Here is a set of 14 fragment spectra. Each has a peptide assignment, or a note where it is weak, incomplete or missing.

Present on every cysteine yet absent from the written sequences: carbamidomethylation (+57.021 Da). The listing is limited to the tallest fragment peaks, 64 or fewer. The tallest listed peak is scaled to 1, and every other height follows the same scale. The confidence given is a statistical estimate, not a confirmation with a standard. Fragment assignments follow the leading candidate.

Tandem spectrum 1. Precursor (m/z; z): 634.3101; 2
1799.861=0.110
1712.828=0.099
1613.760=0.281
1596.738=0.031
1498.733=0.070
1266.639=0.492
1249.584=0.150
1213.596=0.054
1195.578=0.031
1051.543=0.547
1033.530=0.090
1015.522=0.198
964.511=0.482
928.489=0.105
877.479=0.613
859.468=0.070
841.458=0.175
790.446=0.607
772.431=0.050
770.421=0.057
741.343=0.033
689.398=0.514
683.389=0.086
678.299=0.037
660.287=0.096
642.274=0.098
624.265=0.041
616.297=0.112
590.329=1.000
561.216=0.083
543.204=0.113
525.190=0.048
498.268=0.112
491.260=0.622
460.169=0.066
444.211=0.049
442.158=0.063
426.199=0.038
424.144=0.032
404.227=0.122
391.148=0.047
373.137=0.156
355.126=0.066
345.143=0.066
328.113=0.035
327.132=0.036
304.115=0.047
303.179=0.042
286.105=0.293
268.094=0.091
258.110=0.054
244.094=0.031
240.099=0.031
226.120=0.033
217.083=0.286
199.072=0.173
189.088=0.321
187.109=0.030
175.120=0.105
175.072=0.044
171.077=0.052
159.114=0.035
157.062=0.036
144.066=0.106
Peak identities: y1 (175.120), y2 (303.179), y3 (404.227), y4 (491.260), y5 (590.329), y6 (689.398), y7 (790.446), y8 (877.479), y9 (964.511), y10 (1051.543), b2 (217.083), b3 (304.115), b4 (391.148), b7 (678.299), y7-H2O (772.431), y8-H2O (859.468), y10-H2O (1033.530), b2-H2O (199.072), b3-H2O (286.105), b4-H2O (373.137), b5-H2O (460.169), b6-H2O (561.216), b7-H2O (660.287), a2 (189.088), internal SS-H2O (157.062), internal VS-CO (159.114), internal SS (175.072), internal VS (187.109)
Possible sequences:
1. DTSSSTVVSTQR, 0.99
Calculated mass: 1266.6052 Da; Bond coverage: 10 of 11; Protein: Cytotoxic granule associated RNA binding protein TIA1 (TIA1, P31483); Residues whose order the peaks leave open: D1-T2

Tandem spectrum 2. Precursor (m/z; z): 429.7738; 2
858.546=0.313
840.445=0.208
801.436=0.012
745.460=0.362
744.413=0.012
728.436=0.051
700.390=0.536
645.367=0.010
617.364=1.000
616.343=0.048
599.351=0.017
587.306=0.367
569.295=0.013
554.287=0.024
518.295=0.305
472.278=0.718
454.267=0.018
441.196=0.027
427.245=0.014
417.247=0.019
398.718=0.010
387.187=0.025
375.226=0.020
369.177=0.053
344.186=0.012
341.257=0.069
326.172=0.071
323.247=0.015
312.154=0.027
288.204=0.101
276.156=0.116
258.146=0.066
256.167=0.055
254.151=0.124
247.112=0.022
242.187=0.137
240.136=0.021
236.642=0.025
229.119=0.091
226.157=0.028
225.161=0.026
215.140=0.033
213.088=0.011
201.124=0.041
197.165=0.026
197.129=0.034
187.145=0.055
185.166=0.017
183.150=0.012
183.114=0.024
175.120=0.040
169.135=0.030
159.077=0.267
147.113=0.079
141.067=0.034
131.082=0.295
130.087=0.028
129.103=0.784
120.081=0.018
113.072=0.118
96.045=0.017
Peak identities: y1 (175.120), y2 (288.204), y3 (417.247), y4 (518.295), y5 (617.364), y6 (745.460), b2 (242.187), b3 (341.257), y5-H2O (599.351), y6-NH3 (728.436), b2-NH3 (225.161), b3-H2O (323.247), precursor (858.546)
Possible sequences:
1. LKVTELR, 0.99
Calculated mass: 857.5335 Da; Bond coverage: 6 of 6; Residues whose order the peaks leave open: none

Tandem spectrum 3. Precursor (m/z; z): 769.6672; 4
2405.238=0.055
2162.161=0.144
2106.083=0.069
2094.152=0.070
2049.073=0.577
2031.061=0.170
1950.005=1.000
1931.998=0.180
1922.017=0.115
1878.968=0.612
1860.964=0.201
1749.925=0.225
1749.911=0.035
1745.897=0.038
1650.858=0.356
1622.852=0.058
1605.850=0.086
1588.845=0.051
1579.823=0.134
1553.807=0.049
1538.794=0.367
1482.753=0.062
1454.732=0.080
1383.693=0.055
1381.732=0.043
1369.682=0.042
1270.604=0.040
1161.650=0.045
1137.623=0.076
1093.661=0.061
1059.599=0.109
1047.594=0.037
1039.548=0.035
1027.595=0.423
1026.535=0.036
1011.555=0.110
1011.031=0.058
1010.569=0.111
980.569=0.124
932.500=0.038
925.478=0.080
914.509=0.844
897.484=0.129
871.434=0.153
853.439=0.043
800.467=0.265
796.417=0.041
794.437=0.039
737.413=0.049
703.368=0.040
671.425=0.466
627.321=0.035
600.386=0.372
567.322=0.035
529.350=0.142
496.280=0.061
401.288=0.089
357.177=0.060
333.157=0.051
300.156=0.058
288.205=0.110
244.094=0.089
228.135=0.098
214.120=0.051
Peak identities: y2 (288.205), y3 (401.288), y4 (529.350), y5 (600.386), y6 (671.425), y7 (800.467), y8 (914.509), y9 (1027.595), b3 (300.156), b5 (496.280), b6 (567.322), b18 (1878.968), b19 (1950.005), b20 (2049.073), b21 (2162.161), b23 (2405.238), y8-NH3 (897.484), y9-NH3 (1010.569), b14-NH3 2+ (737.413), b15-NH3 (1588.845), b15-H2O 2+ (794.437), b18-H2O (1860.964), b19-H2O (1931.998), b20-H2O (2031.061), a19 (1922.017), internal LN (228.135), internal NE (244.094), internal LNE (357.177)
Possible sequences:
1. EGLPVALDKHILGFDTGDAVLNEAAQILR, 0.99
Calculated mass: 3074.6400 Da; Bond coverage: 13 of 28; Protein: RNA transcription, translation and transport factor protein (RTRAF, Q9Y224); Residues whose order the peaks leave open: E1-L3, P4-V5, L7-D18, L28-R29

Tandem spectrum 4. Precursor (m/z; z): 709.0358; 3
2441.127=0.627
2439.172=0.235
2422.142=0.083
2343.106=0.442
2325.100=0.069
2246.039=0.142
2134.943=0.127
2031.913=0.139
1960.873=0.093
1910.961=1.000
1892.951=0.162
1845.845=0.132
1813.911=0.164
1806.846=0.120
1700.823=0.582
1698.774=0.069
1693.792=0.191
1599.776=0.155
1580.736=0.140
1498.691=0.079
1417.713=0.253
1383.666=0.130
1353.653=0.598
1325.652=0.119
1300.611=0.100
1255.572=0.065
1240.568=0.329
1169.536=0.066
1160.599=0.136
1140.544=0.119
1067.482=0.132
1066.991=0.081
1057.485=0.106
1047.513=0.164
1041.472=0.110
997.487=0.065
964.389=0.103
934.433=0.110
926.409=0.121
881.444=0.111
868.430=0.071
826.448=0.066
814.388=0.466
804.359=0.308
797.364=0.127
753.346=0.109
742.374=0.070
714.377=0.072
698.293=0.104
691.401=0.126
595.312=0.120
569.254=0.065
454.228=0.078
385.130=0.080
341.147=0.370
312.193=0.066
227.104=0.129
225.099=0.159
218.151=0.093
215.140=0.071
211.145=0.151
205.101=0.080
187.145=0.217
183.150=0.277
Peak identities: y6 (714.377), y14 (1599.776), y15 (1700.823), y17 (1910.961), b2 (215.140), b3 (312.193), b17 (1813.911), y17-H2O (1892.951), a2 (187.145)
Possible sequences:
1. TLPLTGSTFHDQIAMLSHR, 0.90
Calculated mass: 2124.0786 Da; Bond coverage: 6 of 18; Protein: Double-stranded RNA-specific adenosine deaminase (ADAR, P55265); Residues whose order the peaks leave open: T1-L2, G6-I13, A14-S17, H18-R19

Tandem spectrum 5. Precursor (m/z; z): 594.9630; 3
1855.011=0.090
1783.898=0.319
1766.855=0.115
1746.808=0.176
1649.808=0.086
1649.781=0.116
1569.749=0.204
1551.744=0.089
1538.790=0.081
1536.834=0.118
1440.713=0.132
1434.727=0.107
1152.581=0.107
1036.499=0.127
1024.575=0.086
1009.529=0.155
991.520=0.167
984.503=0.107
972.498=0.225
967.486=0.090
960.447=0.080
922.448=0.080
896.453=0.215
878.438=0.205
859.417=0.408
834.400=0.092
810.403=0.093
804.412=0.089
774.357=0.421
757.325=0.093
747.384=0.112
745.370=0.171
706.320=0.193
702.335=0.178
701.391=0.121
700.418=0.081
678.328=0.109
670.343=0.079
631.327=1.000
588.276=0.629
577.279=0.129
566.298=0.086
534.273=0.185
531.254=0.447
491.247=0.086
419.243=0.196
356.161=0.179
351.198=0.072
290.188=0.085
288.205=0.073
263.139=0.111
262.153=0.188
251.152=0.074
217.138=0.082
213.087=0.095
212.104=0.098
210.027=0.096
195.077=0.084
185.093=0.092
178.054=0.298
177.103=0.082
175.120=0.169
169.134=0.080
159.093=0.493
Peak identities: y1 (175.120), y2 (262.153), y5 (531.254), y6 (588.276), y7 (774.357), b8 (896.453), b9 (1009.529), y7-NH3 (757.325), b8-H2O (878.438), b9-H2O (991.520), internal GPG (212.104), W immonium (159.093)
Possible sequences:
1. QLHTLSDTLWGPGDSR, 0.90
Calculated mass: 1781.8697 Da; Bond coverage: 6 of 15; Protein: Carbonic anhydrase 9 (CA9, Q16790); Residues whose order the peaks leave open: Q1-T8, P12-D14

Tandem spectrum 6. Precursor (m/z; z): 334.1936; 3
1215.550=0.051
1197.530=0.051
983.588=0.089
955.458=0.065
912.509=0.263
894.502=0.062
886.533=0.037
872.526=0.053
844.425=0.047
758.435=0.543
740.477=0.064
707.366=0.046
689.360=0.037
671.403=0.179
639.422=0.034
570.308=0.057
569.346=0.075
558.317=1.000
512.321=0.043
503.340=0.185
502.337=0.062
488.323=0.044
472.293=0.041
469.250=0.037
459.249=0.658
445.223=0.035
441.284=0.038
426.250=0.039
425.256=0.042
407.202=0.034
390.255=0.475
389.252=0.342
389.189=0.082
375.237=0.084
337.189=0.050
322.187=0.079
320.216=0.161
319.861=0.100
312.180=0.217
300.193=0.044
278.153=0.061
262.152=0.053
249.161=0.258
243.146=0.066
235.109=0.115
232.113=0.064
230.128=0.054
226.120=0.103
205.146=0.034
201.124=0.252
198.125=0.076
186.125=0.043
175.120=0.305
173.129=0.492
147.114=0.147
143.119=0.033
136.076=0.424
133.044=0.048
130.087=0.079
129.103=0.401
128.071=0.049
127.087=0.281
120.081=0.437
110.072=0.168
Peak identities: y1 (175.120), y2 (312.180), y3 (459.249), y3 2+ (230.128), b2 (186.125), H immonium (110.072), F immonium (120.081)
Possible sequences:
1. KGKDIFHR, 0.85
Calculated mass: 999.5614 Da; Bond coverage: 4 of 7; Residues whose order the peaks leave open: K1-G2, K3-I5

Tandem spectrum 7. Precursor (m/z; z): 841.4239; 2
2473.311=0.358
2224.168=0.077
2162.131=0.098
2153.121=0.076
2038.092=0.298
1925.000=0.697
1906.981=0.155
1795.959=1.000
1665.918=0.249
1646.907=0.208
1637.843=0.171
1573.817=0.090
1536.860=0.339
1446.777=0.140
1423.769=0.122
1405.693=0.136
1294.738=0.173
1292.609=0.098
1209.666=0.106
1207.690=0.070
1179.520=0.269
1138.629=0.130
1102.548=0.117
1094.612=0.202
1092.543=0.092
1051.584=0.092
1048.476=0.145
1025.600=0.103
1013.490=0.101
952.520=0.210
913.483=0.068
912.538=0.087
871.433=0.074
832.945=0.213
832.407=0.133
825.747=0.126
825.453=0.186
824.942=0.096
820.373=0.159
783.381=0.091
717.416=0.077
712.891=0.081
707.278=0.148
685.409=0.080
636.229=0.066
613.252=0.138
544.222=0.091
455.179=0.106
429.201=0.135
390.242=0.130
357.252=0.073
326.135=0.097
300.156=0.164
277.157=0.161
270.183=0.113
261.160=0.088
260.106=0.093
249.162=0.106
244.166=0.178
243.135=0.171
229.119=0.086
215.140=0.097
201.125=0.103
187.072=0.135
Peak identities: y6 (707.278), y7 (820.373), y9 (1048.476), y10 (1179.520), y11 (1292.609), y12 (1405.693), b2 (277.157), b3 (390.242), a2 (249.162)
Possible sequences:
1. YILLMDIIAADDCR, 0.90
Calculated mass: 1680.8215 Da; Bond coverage: 6 of 13; Protein: T-box transcription factor TBX3 (TBX3, O15119); Residues whose order the peaks leave open: Y1-I2, D6-I7, A9-R14

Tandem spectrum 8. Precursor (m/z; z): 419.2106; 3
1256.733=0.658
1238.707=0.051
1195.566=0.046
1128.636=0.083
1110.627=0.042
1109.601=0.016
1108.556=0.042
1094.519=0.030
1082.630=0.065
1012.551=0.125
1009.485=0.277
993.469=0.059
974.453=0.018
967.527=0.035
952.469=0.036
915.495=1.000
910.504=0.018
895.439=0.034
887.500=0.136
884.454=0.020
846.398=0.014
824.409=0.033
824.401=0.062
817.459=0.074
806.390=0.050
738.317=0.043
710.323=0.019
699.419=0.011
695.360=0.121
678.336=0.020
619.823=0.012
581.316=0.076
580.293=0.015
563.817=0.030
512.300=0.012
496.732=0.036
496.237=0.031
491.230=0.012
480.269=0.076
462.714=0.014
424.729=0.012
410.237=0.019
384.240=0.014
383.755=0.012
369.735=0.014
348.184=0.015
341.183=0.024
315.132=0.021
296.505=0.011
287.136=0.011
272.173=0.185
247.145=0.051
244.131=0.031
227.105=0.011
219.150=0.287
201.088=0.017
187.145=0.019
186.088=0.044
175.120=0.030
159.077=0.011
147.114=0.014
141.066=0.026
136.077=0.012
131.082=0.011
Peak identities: y1 (175.120), y2 (272.173), y4 (480.269), y5 (581.316), y6 (695.360), y6 2+ (348.184), y7 (824.401), y8 (895.439), y9 (952.469), y10 (1009.485), y11 (1108.556), b2 (247.145), y6-NH3 (678.336), y7-H2O (806.390), y10-H2O 2+ (496.237), y10-NH3 2+ (496.732), a2 (219.150), internal GGA (186.088), internal NTA (287.136), internal AEN (315.132)
Possible sequences:
1. FVGGAENTAHPR, 0.99
Calculated mass: 1254.6105 Da; Bond coverage: 10 of 11; Protein: Insulin-like growth factor-binding protein 5 (IGFBP5, P24593); Residues whose order the peaks leave open: A9-H10

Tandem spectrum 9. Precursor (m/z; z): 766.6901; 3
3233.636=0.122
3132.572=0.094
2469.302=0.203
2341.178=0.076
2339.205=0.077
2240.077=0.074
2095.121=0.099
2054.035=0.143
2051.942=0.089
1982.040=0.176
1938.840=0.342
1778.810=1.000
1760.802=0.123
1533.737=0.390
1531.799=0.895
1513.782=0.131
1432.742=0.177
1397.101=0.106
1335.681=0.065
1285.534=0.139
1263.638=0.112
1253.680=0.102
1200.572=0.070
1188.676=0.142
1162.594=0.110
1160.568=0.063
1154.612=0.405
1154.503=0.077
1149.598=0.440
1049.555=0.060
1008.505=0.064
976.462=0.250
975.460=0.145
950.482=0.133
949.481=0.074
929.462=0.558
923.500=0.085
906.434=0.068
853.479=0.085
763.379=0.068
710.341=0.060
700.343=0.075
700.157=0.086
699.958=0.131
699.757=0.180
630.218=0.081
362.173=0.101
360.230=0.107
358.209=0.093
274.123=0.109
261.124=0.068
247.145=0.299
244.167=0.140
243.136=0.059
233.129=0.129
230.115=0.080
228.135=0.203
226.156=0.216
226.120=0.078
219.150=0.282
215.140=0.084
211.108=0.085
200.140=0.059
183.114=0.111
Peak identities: y2 (244.167), y3 (358.209), y8 (923.500), y10 (1149.598), y11 (1263.638), y15 (1778.810), y16 (1938.840), y17 (2051.942), b2 (247.145), b3 (360.230), y2-H2O (226.156), y15-H2O (1760.802), a2 (219.150), internal PECEN (630.218)
Possible sequences:
1. FVLCPECENPETDLHVNPK, 0.90
Calculated mass: 2297.0457 Da; Bond coverage: 8 of 18; Protein: Eukaryotic translation initiation factor 5 (EIF5, P55010); Residues whose order the peaks leave open: F1-V2, P5-E8, P10-E11, T12-V16, P18-K19

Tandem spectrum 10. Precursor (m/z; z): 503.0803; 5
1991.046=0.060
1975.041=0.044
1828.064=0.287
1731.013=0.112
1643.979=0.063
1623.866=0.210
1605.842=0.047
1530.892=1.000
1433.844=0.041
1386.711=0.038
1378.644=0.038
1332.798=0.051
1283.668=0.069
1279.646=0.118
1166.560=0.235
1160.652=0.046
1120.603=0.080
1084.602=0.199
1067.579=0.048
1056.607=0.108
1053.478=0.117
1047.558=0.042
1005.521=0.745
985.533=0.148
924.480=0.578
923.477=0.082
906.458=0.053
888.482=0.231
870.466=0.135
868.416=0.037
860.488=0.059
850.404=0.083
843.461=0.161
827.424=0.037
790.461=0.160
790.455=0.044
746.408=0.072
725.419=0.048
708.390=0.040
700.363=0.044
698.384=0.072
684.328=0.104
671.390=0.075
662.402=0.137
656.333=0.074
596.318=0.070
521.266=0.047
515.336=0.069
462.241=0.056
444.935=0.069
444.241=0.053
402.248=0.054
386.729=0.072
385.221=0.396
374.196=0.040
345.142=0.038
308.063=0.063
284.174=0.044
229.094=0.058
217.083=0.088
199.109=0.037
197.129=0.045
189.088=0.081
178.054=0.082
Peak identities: y12 (1332.798), y12 3+ (444.935), y13 (1433.844), y14 (1530.892), y15 (1643.979), y16 (1731.013), y17 (1828.064), b3 (374.196), b4 (521.266), b5 (684.328), b7 (868.416), b7-H2O (850.404), a5 (656.333)
Possible sequences:
1. VHHFYPSLPTPLLRPSGRPSPR, 0.90
Calculated mass: 2510.3659 Da; Bond coverage: 8 of 21; Protein: Nuclear envelope pore membrane protein POM 121C (POM121C, A8CG34); Residues whose order the peaks leave open: V1-H3, P11-R22

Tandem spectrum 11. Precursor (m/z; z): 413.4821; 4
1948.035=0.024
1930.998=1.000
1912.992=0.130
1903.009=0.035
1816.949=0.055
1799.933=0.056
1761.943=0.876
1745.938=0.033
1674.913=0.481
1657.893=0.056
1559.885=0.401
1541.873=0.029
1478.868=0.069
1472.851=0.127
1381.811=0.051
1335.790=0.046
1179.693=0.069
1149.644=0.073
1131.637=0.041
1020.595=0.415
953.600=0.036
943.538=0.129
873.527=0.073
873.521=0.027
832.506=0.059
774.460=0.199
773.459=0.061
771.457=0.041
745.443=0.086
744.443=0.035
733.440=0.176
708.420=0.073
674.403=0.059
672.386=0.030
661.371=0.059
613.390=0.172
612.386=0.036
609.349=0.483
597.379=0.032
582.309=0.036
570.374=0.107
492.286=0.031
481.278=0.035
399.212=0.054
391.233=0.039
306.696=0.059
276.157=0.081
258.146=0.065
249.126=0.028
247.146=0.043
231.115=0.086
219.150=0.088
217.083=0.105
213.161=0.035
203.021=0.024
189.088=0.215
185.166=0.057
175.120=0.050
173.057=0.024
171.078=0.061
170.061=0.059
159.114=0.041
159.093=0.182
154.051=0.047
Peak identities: y1 (175.120), y3 (399.212), y5 (609.349), y6 (708.420), y12 (1381.811), y13 (1478.868), b2 (173.057)
Possible sequences:
1. DGPPHQVLVVPLHSR, 0.90
Calculated mass: 1649.9002 Da; Bond coverage: 6 of 14; Protein: Pre-rRNA-processing protein TSR1 homolog (TSR1, Q2NL82); Residues whose order the peaks leave open: D1-G2, P4-V9, P11-L12, H13-S14

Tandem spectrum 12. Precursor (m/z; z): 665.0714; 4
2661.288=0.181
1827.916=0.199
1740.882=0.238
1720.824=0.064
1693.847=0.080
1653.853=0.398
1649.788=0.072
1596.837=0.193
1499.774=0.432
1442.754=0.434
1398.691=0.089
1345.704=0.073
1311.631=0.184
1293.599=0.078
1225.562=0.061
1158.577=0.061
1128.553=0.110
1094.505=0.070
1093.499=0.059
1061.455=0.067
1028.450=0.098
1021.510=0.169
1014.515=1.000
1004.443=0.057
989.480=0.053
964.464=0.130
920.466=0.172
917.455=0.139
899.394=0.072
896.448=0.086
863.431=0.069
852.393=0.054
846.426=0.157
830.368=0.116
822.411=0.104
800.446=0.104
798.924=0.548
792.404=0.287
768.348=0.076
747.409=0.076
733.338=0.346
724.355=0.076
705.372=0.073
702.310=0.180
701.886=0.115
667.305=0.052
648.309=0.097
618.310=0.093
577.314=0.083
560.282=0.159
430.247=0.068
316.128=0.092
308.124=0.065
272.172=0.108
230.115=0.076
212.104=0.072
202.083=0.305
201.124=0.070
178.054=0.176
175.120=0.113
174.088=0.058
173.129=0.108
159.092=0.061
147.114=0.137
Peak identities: y1 (175.120), y8 (989.480), y11 (1345.704), y12 (1442.754), y13 (1499.774), y14 (1596.837), y14 2+ (798.924), y15 (1653.853), y16 (1740.882), y17 (1827.916), b6 (702.310), b7 (830.368), b9 (1004.443), b10 (1061.455), y9-NH3 (1128.553), b8-H2O (899.394), internal GPG (212.104), W immonium (159.092)
Possible sequences:
1. ERESAEQSSGPGPSLRPQNSTTWR, 0.90
Calculated mass: 2656.2590 Da; Bond coverage: 10 of 23; Protein: Protein PRRC2A (PRRC2A, P48634); Residues whose order the peaks leave open: E1-E6, S14-R16, P17-W23

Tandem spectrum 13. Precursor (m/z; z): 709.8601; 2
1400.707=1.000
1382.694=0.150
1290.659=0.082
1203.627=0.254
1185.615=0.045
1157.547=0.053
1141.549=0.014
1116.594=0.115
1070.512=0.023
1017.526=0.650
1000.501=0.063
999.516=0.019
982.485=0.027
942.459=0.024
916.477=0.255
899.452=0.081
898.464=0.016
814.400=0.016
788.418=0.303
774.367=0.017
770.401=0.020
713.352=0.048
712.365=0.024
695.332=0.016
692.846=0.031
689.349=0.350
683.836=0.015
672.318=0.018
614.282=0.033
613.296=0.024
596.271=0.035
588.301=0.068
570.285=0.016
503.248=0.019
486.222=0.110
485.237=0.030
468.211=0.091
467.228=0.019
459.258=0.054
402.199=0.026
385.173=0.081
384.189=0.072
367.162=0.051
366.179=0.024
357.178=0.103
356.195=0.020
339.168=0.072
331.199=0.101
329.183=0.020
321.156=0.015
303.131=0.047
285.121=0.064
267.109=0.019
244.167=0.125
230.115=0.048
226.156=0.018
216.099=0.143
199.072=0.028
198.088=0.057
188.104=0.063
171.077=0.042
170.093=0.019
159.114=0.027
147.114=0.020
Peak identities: y1 (147.114), y2 (244.167), y3 (331.199), y4 (459.258), y5 (588.301), y6 (689.349), y7 (788.418), y8 (916.477), y9 (1017.526), y10 (1116.594), y11 (1203.627), y12 (1290.659), b2 (216.099), b3 (303.131), b4 (402.199), b5 (503.248), y2-H2O (226.156), y5-H2O (570.285), y6-NH3 (672.318), y7-H2O (770.401), y8-H2O (898.464), y8-NH3 (899.452), y9-H2O (999.516), y9-NH3 (1000.501), y11-H2O (1185.615), b2-H2O (198.088), b2-NH3 (199.072), b3-H2O (285.121), b4-H2O (384.189), b4-NH3 (385.173), b5-H2O (485.237), b5-NH3 (486.222), b6-H2O (613.296), b6-NH3 (614.282), b7-H2O (712.365), b7-NH3 (713.352), b8-NH3 (814.400), b9-H2O (942.459), b10-H2O (1070.512), b11-H2O (1157.547), a2 (188.104), internal TQ (230.115), internal VTQ (329.183)
Possible sequences:
1. QSSVTQVTEQSPK, 0.99
Calculated mass: 1417.7049 Da; Bond coverage: 12 of 12; Protein: Zinc finger protein 638 (ZNF638, Q14966); Residues whose order the peaks leave open: none

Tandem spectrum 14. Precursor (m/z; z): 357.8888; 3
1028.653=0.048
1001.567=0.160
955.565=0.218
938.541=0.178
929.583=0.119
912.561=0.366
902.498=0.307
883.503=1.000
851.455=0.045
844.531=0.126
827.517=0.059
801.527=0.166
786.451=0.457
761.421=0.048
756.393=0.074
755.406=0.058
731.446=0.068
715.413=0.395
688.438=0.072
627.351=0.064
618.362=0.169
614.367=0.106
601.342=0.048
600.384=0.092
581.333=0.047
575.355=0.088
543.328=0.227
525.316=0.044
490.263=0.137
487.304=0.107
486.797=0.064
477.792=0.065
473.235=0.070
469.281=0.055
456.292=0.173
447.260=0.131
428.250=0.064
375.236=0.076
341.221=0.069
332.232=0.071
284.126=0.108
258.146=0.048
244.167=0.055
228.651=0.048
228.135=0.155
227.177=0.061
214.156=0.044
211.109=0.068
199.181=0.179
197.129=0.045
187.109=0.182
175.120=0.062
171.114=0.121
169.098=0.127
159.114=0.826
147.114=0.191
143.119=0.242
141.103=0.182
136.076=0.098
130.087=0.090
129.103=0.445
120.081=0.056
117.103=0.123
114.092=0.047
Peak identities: y1 (147.114), y6 (731.446), y7 (844.531), y9 2+ (486.797), b3 (228.135), b4 (341.221), y1-NH3 (130.087), y9-NH3 (955.565), y9-H2O 2+ (477.792), a2 (129.103)
Possible sequences:
1. VGALRIIDSK, 0.75
2. VGALIRIDSK, 0.15
The order of two neighbouring residues is in doubt.

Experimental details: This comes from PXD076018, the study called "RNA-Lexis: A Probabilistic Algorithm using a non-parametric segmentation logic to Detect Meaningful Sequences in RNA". The sample under study is from Homo sapiens. The protein sample was treated with trypsin for digestion. The experiment used Orbitrap Exploris 480 as its mass spectrometer. Fragment peaks have been charge-reduced to 1+ wherever their charge could be determined.